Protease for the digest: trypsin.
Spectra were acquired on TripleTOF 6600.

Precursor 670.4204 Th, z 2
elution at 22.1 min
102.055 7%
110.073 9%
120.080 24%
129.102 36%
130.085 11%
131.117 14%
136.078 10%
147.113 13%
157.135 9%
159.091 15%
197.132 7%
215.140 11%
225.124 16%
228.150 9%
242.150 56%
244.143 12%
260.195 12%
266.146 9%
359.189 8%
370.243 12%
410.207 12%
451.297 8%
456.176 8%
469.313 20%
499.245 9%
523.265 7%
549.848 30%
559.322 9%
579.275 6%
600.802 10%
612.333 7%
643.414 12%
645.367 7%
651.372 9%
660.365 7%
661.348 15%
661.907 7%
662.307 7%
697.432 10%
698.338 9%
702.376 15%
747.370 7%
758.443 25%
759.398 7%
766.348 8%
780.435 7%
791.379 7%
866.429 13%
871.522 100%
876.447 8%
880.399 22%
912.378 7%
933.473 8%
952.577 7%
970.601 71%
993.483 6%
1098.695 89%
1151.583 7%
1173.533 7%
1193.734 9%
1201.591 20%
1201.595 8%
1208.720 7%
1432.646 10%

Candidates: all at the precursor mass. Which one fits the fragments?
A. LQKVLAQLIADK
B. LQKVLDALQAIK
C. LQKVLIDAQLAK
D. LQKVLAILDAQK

Answer: B (LQKVLDALQAIK).

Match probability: 99%
Ions assigned: 129.102 is y1-H2O; 130.085 is y1-NH3; 147.113 is y1; 225.124 is b2-NH3; 242.150 is b2; 260.195 is y2; 370.243 is b3; 451.297 is b4-H2O; 469.313 is b4; 549.848 is y10 2+; 643.414 is y6; 661.907 is prec-NH3 2+; 697.432 is b6; 758.443 is y7; 871.522 is y8; 952.577 is y9-H2O; 970.601 is y9; 1098.695 is y10; 1193.734 is b11; 1208.720 is y11-H2O